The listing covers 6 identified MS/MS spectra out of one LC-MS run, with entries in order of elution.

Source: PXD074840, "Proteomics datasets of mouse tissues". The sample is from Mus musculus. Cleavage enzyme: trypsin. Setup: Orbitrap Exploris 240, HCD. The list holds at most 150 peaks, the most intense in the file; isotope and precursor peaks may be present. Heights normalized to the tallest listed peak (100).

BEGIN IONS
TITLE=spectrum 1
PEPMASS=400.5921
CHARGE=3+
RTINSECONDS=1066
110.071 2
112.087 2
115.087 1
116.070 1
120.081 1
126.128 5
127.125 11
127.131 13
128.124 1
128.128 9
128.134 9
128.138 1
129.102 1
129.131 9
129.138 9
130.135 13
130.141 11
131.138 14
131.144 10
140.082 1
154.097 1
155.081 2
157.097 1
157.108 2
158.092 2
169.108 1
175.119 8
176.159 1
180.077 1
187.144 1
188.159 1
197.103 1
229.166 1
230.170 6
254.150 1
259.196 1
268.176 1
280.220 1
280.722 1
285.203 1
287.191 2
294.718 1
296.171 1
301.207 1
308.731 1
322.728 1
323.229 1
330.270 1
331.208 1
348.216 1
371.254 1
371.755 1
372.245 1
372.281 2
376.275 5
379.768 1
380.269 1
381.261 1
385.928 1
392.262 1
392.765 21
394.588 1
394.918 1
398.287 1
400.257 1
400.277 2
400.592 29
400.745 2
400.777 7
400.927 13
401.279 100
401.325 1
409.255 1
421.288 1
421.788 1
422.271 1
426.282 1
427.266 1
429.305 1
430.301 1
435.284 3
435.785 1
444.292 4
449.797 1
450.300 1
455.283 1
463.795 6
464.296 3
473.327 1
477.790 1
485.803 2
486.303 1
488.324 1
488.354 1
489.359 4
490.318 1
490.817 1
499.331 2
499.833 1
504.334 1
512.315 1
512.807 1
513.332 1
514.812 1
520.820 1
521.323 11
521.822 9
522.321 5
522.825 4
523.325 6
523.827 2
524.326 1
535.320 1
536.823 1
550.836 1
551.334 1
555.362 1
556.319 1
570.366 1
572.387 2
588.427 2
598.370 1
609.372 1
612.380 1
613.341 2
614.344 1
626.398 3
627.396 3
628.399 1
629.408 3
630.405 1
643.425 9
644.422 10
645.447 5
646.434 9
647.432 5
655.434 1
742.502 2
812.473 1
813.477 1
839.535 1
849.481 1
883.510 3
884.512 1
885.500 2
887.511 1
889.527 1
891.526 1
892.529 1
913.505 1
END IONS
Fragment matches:
175.12 y1
331.21 y3
556.32 y5
613.34 y6
322.73 b2^2+
371.25 b3^2+
435.28 b4^2+
463.80 b5^2+
513.33 b6^2+
157.11 y1-18
158.09 y1-17
426.28 b4-18^2+
455.28 b5-17^2+
394.59 precursor-18^3+
400.59 precursor^3+
112.09 imm. R-17
230.17 whole tag
126.13 reporter ion
127.13 reporter ion
127.13 reporter ion
128.12 reporter ion
128.13 reporter ion
128.13 reporter ion
128.14 reporter ion
129.13 reporter ion
129.14 reporter ion
130.14 reporter ion
130.14 reporter ion
131.14 reporter ion
131.14 reporter ion
323.23 b2^2+ M+1
394.92 precursor-18^3+ M+1
400.93 precursor^3+ M+1
435.79 b4^2+ M+1
464.30 b5^2+ M+1
614.34 y6 M+1
Ranked matches: {"(tmt)-K(tmt)GPQGVR": "high"}
Monoisotopic mass: 1198.7552 Da
Intensity explained: 40%
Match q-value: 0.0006
Species: Mus musculus
Measured neutral mass: 1198.754 Da
Order not shown by the fragments: none

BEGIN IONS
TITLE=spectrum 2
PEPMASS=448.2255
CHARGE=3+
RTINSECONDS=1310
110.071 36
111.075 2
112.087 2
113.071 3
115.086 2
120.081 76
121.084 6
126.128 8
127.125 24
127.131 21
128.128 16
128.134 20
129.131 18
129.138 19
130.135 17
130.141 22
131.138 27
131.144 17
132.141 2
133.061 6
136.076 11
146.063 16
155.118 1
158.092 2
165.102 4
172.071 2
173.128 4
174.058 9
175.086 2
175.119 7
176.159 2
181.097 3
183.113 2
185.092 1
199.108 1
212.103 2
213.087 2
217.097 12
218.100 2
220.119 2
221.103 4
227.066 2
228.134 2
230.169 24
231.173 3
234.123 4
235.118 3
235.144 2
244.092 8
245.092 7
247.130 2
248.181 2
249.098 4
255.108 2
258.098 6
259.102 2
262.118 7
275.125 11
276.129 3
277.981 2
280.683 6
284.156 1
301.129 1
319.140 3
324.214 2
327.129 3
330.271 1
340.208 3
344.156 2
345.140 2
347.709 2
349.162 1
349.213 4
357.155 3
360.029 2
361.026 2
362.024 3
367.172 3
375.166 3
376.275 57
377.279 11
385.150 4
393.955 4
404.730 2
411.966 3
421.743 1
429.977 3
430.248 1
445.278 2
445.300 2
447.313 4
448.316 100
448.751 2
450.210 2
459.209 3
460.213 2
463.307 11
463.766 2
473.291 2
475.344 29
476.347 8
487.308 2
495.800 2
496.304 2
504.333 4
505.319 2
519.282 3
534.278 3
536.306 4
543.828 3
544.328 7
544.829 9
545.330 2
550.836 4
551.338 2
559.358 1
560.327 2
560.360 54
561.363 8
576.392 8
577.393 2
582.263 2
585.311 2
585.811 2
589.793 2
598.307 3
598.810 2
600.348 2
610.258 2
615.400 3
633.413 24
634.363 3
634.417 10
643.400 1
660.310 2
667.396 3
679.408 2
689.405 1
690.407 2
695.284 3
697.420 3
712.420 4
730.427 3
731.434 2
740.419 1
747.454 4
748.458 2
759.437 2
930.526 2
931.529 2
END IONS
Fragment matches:
376.28 y1
463.31 y2
560.36 y3
280.68 y3^2+
697.42 y4
349.21 y4^2+
463.77 y6^2+
585.31 y8^2+
174.06 b1
445.30 y2-18
679.41 y4-18
340.21 y4-18^2+
404.73 y5-17^2+
519.28 y7-17^2+
146.06 a1
327.13 internal DQT-18
345.14 internal DQT
349.16 internal TQH-18
367.17 internal TQH
450.21 internal QHPS
110.07 imm. H
230.17 whole tag
126.13 reporter ion
127.13 reporter ion
127.13 reporter ion
128.13 reporter ion
128.13 reporter ion
129.13 reporter ion
129.14 reporter ion
130.14 reporter ion
130.14 reporter ion
131.14 reporter ion
131.14 reporter ion
111.08 imm. H M+1
132.14 reporter ion M+1
231.17 whole tag M+1
377.28 y1 M+1
561.36 y3 M+1
585.81 y8^2+ M+1
Ranked matches: {"(ac)-MDQTQHPSK(tmt)": "very high"}
Monoisotopic mass: 1341.6550 Da
Intensity explained: 46%
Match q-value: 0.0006
Species: Mus musculus
Measured neutral mass: 1341.655 Da
Order not shown by the fragments: D2-Q3, T4-Q5

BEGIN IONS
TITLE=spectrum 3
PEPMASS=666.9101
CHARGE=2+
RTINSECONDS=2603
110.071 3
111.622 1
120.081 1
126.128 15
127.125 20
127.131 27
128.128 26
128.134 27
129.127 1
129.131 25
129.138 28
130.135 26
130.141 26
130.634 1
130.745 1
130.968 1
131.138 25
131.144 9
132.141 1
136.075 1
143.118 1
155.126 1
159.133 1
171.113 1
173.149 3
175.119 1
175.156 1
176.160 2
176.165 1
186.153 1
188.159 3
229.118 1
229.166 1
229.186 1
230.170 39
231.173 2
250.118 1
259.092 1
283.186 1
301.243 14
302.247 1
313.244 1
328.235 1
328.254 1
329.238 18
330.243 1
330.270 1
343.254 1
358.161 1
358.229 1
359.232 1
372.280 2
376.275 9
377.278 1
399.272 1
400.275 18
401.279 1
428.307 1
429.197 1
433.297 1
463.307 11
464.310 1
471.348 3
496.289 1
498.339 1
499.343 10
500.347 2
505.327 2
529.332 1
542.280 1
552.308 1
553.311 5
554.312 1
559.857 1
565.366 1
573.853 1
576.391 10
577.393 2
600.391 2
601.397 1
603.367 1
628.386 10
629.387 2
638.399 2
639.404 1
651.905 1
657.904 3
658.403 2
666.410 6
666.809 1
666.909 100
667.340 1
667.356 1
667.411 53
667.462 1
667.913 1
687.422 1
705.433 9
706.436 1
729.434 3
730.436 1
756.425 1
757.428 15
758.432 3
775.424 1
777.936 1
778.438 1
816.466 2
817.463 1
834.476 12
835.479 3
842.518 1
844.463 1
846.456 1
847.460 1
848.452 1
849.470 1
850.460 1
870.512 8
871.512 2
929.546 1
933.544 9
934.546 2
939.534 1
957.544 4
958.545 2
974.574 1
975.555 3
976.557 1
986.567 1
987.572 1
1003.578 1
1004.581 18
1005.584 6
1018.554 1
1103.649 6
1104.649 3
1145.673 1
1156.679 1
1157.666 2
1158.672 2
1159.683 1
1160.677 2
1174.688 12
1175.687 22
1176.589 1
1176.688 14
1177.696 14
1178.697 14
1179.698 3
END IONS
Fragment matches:
376.28 y1
463.31 y2
576.39 y3
705.43 y4
834.48 y5
933.54 y6
1004.58 y7
329.24 b1
400.28 b2
499.34 b3
628.39 b4
757.43 b5
870.51 b6
957.54 b7
687.42 y4-18
816.47 y5-18
986.57 y7-18
939.53 b7-18
301.24 a1
372.28 a2
471.35 a3
600.39 a4
729.43 a5
842.52 a6
929.55 a7
657.90 precursor-18^2+
666.91 precursor^2+
143.12 internal AV-28
171.11 internal AV
229.12 internal VE
259.09 internal EE
358.16 internal VEE
429.20 internal AVEE
230.17 whole tag
126.13 reporter ion
127.13 reporter ion
127.13 reporter ion
128.13 reporter ion
128.13 reporter ion
129.13 reporter ion
129.13 reporter ion
129.14 reporter ion
130.14 reporter ion
130.14 reporter ion
131.14 reporter ion
131.14 reporter ion
132.14 reporter ion M+1
231.17 whole tag M+1
302.25 a1 M+1
330.24 b1 M+1
377.28 y1 M+1
401.28 b2 M+1
464.31 y2 M+1
500.35 b3 M+1
577.39 y3 M+1
601.40 a4 M+1
629.39 b4 M+1
658.40 precursor-18^2+ M+1
667.41 precursor^2+ M+1
667.91 precursor^2+ M+2
706.44 y4 M+1
730.44 a5 M+1
758.43 b5 M+1
817.46 y5-18 M+1
835.48 y5 M+1
871.51 b6 M+1
934.55 y6 M+1
958.55 b7 M+1
987.57 y7-18 M+1
1005.58 y7 M+1
Ranked matches: {"(tmt)-VAVEELSK(tmt)": "very high"}
Monoisotopic mass: 1331.8066 Da
Intensity explained: 81%
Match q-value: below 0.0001
Species: Mus musculus
Measured neutral mass: 1331.806 Da
Order not shown by the fragments: none

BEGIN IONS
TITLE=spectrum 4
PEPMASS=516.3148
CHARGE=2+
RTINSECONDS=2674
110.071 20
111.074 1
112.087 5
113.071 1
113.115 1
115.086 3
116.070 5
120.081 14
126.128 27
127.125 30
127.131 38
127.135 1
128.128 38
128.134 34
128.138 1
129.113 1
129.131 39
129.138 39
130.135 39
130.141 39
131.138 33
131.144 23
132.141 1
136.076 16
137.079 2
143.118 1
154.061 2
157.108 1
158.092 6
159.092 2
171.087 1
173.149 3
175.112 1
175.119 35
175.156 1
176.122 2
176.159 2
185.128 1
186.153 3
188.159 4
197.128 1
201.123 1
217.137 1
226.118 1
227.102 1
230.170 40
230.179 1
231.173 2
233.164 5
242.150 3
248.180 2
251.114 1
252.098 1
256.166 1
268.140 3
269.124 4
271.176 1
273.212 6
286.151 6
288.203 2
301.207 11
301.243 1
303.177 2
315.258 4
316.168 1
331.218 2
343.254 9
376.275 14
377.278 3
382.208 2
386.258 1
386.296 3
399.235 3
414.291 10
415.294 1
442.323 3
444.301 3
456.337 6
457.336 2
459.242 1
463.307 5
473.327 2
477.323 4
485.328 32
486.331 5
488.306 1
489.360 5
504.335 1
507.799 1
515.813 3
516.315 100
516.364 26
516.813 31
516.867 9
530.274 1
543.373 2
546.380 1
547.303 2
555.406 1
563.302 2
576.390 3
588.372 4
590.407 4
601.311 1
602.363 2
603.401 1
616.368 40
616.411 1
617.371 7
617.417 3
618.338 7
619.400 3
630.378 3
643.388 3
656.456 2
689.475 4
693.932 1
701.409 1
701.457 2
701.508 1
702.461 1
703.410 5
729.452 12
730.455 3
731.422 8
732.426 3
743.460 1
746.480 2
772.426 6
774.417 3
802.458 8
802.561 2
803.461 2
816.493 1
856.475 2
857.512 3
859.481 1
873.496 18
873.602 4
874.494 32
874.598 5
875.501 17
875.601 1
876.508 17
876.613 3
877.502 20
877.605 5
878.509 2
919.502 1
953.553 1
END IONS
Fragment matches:
175.12 y1
303.18 y2
547.30 y4
618.34 y5
731.42 y6
301.21 b1
414.29 b2
485.33 b3
616.37 b4
729.45 b5
857.51 b6
157.11 y1-18
158.09 y1-17
286.15 y2-17
399.24 y3-17
530.27 y4-17
601.31 y5-17
273.21 a1
386.30 a2
588.37 a4
701.46 a5
507.80 precursor-17^2+
516.32 precursor^2+
316.17 internal LAM
112.09 imm. R-17
129.11 imm. R
230.17 whole tag
126.13 reporter ion
127.13 reporter ion
127.13 reporter ion
127.14 reporter ion
128.13 reporter ion
128.13 reporter ion
128.14 reporter ion
129.13 reporter ion
129.14 reporter ion
130.14 reporter ion
130.14 reporter ion
131.14 reporter ion
131.14 reporter ion
132.14 reporter ion M+1
176.12 y1 M+1
231.17 whole tag M+1
415.29 b2 M+1
486.33 b3 M+1
516.81 precursor^2+ M+1
617.37 b4 M+1
702.46 a5 M+1
730.46 b5 M+1
732.43 y6 M+1
Ranked matches: {"(tmt)-ALAMLQR": "very high"}
Monoisotopic mass: 1030.6160 Da
Intensity explained: 65%
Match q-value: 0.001
Measured neutral mass: 1030.615 Da
Order not shown by the fragments: none
Apparently also in the isolation window: (tmt)-LLYAVNTHC(cam)HADHITGTGVLR (5+), giving y2 288.20, b2 456.34, y6 602.36, b3 619.40, y7 703.41, y8 816.49, y9 953.55

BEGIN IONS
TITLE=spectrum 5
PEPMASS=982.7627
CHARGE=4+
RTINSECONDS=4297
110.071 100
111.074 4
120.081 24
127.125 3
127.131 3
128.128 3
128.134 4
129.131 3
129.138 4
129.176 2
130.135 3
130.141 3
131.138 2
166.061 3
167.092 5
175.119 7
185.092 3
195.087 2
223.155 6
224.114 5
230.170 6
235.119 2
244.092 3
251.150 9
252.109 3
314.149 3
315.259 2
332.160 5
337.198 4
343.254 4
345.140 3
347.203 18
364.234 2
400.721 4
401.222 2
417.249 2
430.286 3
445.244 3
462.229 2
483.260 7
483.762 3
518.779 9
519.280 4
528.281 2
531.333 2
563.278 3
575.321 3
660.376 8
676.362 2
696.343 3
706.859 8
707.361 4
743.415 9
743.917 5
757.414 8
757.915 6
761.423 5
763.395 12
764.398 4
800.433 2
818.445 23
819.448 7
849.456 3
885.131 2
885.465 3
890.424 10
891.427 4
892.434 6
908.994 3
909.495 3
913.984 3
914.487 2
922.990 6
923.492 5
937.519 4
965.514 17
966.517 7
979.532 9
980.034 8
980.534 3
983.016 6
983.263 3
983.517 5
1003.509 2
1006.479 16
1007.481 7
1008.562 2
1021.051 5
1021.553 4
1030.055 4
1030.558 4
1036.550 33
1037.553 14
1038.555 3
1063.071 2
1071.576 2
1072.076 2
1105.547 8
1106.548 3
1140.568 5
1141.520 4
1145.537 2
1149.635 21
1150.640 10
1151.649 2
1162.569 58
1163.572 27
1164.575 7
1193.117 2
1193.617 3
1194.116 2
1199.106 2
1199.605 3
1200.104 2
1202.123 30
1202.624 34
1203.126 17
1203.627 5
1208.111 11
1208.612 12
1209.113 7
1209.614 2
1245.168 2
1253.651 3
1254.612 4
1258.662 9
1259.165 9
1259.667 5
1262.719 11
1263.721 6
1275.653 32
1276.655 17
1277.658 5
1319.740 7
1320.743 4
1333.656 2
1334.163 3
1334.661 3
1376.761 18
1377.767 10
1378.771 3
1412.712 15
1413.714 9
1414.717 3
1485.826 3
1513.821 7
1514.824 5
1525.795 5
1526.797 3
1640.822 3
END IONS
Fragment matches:
175.12 y1
347.20 y3
462.23 y4
563.28 y5
676.36 y6
763.40 y7
892.43 y8
1006.48 y9
1105.55 y10
1162.57 y11
1275.65 y12
1412.71 y13
706.86 y13^2+
1525.80 y14
1640.82 y15
1208.11 y22^2+
1333.66 y25^2+
343.25 b1
430.29 b2
531.33 b3
660.38 b4
761.42 b5
818.45 b6
965.51 b7
1036.55 b8
1149.64 b9
1262.72 b10
1319.74 b11
1376.76 b12
1513.82 b13
757.41 b13^2+
849.46 b15^2+
922.99 b16^2+
979.53 b17^2+
1030.06 b18^2+
1202.12 b21^2+
1258.66 b22^2+
885.13 b23^3+
1145.54 y11-17
1199.11 y22-18^2+
743.42 b5-18
800.43 b6-18
913.98 b16-18^2+
1021.05 b18-18^2+
1071.58 b19-18^2+
1193.12 b21-18^2+
315.26 a1
937.52 a7
1485.83 a13
167.09 internal GH-28
185.09 internal PS
195.09 internal GH
223.16 internal IH-28
235.12 internal HP
244.09 internal QD
251.15 internal IH
252.11 internal GGH
314.15 internal PSF-18
332.16 internal PSF
345.14 internal TQD
364.23 internal IHL
445.24 internal PSFL
110.07 imm. H
120.08 imm. F
230.17 whole tag
127.13 reporter ion
127.13 reporter ion
128.13 reporter ion
128.13 reporter ion
129.13 reporter ion
129.14 reporter ion
130.14 reporter ion
130.14 reporter ion
131.14 reporter ion
111.07 imm. H M+1
707.36 y13^2+ M+1
757.92 b13^2+ M+1
764.40 y7 M+1
819.45 b6 M+1
885.47 b23^3+ M+1
914.49 b16-18^2+ M+1
923.49 b16^2+ M+1
966.52 b7 M+1
980.03 b17^2+ M+1
980.53 b17^2+ M+2
1007.48 y9 M+1
1021.55 b18-18^2+ M+1
1030.56 b18^2+ M+1
1037.55 b8 M+1
1038.56 b8 M+2
1072.08 b19-18^2+ M+1
1106.55 y10 M+1
1150.64 b9 M+1
1151.65 b9 M+2
1163.57 y11 M+1
1164.58 y11 M+2
1193.62 b21-18^2+ M+1
1194.12 b21-18^2+ M+2
1199.61 y22-18^2+ M+1
1200.10 y22-18^2+ M+2
1202.62 b21^2+ M+1
1203.13 b21^2+ M+2
1203.63 b21^2+ M+3
1208.61 y22^2+ M+1
1209.11 y22^2+ M+2
1209.61 y22^2+ M+3
1259.17 b22^2+ M+1
1259.67 b22^2+ M+2
1263.72 b10 M+1
1276.66 y12 M+1
1277.66 y12 M+2
1320.74 b11 M+1
1334.16 y25^2+ M+1
1334.66 y25^2+ M+2
1377.77 b12 M+1
1378.77 b12 M+2
1413.71 y13 M+1
1414.72 y13 M+2
1514.82 b13 M+1
1526.80 y14 M+1
Ranked matches: {"(tmt)-LSTETGFALLGGHPSFLTTQDIHLGVNESLTDTAR": "very high"}
Monoisotopic mass: 3927.0217 Da
Intensity explained: 90%
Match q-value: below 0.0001
Species: Mus musculus
Measured neutral mass: 3927.022 Da
Order not shown by the fragments: P14-S15, T19-Q20, T33-A34

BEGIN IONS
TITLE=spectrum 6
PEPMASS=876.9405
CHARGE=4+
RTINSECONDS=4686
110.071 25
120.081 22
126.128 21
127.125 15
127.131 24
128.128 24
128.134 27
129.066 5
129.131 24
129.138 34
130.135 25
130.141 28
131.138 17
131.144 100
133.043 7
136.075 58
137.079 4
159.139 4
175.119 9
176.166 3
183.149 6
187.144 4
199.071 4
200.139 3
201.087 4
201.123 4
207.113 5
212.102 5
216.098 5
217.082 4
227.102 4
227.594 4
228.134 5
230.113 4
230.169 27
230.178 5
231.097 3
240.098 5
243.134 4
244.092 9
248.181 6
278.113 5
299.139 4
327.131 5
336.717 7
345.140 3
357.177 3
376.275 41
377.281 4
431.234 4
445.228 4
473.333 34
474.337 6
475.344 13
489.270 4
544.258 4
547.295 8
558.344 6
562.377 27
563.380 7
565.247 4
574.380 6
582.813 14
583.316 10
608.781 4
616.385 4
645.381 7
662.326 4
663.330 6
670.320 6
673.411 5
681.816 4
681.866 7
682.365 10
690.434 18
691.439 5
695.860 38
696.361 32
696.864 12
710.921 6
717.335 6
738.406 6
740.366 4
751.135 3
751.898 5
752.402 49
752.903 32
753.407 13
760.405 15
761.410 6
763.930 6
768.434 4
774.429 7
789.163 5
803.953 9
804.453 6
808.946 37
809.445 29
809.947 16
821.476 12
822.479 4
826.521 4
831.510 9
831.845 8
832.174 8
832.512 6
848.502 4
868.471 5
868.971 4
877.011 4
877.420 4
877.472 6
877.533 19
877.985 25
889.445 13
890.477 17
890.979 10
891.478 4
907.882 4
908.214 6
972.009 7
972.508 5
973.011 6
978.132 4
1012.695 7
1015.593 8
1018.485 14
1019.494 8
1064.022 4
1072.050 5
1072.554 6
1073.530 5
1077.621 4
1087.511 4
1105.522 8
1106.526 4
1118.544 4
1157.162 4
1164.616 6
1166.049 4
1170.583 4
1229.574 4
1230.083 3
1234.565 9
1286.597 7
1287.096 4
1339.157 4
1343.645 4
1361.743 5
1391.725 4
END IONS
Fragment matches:
376.28 y1
475.34 y2
562.38 y3
690.43 y4
821.48 y5
1361.74 y10
558.34 b3
645.38 b4
760.41 b5
889.45 b6
1018.49 b7
1105.52 b8
1234.57 b9
673.41 y4-17
336.72 y4-18^2+
1087.51 b8-18
327.13 internal SEQ-18
345.14 internal SEQ
110.07 imm. H
230.17 whole tag
126.13 reporter ion
127.13 reporter ion
127.13 reporter ion
128.13 reporter ion
128.13 reporter ion
129.13 reporter ion
129.14 reporter ion
130.14 reporter ion
130.14 reporter ion
131.14 reporter ion
131.14 reporter ion
377.28 y1 M+1
563.38 y3 M+1
691.44 y4 M+1
761.41 b5 M+1
822.48 y5 M+1
1019.49 b7 M+1
1106.53 b8 M+1
Ranked matches: {"(tmt)-TNISDEESEQATEMLVHNAQNLMQSVK(tmt)": "very high"}
Monoisotopic mass: 3503.7278 Da
Intensity explained: 40%
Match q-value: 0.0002
Species: Mus musculus
Measured neutral mass: 3503.733 Da
Order not shown by the fragments: T1-I3, Q10-H17, N18-L22